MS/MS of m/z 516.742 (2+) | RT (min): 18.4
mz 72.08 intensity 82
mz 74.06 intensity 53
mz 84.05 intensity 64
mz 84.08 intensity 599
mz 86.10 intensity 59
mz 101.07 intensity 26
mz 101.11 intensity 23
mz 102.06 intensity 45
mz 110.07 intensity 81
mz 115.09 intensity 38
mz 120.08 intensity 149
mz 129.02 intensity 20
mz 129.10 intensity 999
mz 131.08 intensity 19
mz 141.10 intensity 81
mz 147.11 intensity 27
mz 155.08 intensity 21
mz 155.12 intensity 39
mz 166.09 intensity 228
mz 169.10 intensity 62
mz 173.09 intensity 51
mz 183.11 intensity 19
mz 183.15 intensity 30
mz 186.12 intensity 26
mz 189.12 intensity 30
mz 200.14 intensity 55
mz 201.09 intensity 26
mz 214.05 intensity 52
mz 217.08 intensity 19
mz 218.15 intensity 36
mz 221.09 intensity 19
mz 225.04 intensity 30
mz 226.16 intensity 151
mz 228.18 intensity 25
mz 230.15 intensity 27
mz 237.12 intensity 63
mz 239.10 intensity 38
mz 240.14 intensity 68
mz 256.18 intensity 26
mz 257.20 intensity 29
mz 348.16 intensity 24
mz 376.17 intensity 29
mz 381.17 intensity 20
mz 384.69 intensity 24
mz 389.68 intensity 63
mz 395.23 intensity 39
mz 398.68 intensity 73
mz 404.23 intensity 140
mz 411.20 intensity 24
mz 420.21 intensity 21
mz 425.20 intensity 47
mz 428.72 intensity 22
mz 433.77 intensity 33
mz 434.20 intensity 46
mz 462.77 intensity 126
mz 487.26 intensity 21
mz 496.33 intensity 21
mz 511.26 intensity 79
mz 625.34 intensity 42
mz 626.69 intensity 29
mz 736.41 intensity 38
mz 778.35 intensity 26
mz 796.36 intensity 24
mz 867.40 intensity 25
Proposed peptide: KEHQDGTAF, very likely, 90%
PTMs: none
Chemical formula: C44H65N13O16
Monoisotopic mass: 1031.4672 Da
Intensity explained: 38%
Backbone bonds with an ion: 3 of 8
Fragment ions:
immonium K-NH3 84.08
y1 166.09
immonium F 120.08
immonium H 110.07
b7^2+ 398.68
b2-H2O 240.14
immonium E-H2O 84.05
b7-H2O^2+ 389.68
y2 237.12
immonium T 74.06
b8-H2O^2+ 425.20
b8^2+ 434.20
immonium E 102.06
a2 230.15
b7-H2O 778.35
immonium Q 101.07
b8 867.40
b7 796.36
b6^2+ 348.16
a1 101.11

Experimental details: The material is from Homo sapiens. Recorded for this sample: strain: HAP1; material: cultured cells; extract: HLA class I immunopeptides (W6/32 immunoprecipitation). Which protease was used? None; the peptides were measured undigested. Instrument used: Q Exactive HF. Fragmentation used: HCD.